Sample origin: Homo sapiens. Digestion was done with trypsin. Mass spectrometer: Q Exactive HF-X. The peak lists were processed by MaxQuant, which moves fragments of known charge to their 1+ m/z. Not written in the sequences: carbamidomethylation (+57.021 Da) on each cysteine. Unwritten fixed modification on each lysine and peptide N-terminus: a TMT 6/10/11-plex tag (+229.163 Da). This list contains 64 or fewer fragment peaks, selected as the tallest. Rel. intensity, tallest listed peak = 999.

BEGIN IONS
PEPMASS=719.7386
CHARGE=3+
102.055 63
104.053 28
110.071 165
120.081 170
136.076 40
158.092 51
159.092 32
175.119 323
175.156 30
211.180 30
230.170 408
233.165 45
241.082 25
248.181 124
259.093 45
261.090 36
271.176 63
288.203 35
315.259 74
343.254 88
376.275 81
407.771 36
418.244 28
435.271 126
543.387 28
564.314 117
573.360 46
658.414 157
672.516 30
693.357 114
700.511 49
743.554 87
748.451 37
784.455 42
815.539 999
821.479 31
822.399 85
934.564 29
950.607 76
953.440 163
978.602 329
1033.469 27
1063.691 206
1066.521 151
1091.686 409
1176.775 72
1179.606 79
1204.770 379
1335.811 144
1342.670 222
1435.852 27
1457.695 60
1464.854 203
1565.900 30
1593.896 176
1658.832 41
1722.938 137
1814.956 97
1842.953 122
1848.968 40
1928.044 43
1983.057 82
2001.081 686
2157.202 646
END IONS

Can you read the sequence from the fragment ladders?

The uncharged mass of the precursor at m/z 719.7386 (3+) is 2156.194 Da.

y fragments, read from the C-terminus, starting with one water and one proton (19.018):
y1 175.119: +156.101 = R
y2 288.203: +113.084 = L/I
y3 435.271: +147.068 = F
y4 564.314: +129.043 = E
y5 693.357: +129.043 = E
y6 822.399: +129.042 = E
y7 953.440: +131.041 = M
y8 1066.521: +113.081 = L/I
y9 1179.606: +113.085 = L/I
y10 1342.670: +163.064 = Y
y11 1457.695: +115.025 = D
y12 1814.956: +357.261 = K(+229.16)
From the final y ion to the whole peptide (MH+): 342.25 = L/I with the terminal +229.16

b ladder from the N-terminus, baseline proton = 1.007:
b1 343.254: +342.247 = L/I with the terminal +229.16
b2 700.511: +357.257 = K(+229.16)
b3 815.539: +115.028 = D
b4 978.602: +163.063 = Y
b5 1091.686: +113.084 = L/I
b6 1204.770: +113.084 = L/I
b7 1335.811: +131.041 = M
b8 1464.854: +129.043 = E
b9 1593.896: +129.042 = E
b10 1722.938: +129.042 = E
What is left from the last b ion to MH+ less water: 416.25 = residues not identified by this step

For the matched peptide, IKDYLLMEEEFIR, the calculated mass is 2156.196 Da. The masses do not tell L from I, so that choice is not read from the ladders.

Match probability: 0.99
Peak labels: 102.055 -> imm(E), 104.053 -> imm(M), 120.081 -> imm(F), 136.076 -> imm(Y), 158.092 -> y1-NH3, 175.119 -> y1, 230.170 -> cleaved tag, 241.082 -> internal-EE-H2O, 259.093 -> internal-EE, 261.090 -> internal-ME, 271.176 -> y2-NH3, 288.203 -> y2, 315.259 -> a1, 343.254 -> b1, 418.244 -> y3-NH3, 435.271 -> y3, 564.314 -> y4, 672.516 -> a2, 693.357 -> y5, 700.511 -> b2, 815.539 -> b3, 822.399 -> y6, 950.607 -> a4, 953.440 -> y7, 978.602 -> b4, 1063.691 -> a5, 1066.521 -> y8, 1091.686 -> b5, 1176.775 -> a6, 1179.606 -> y9, 1204.770 -> b6, 1335.811 -> b7, 1342.670 -> y10, 1457.695 -> y11, 1464.854 -> b8, 1565.900 -> a9, 1593.896 -> b9, 1722.938 -> b10, 1814.956 -> y12, 2157.202 -> precursor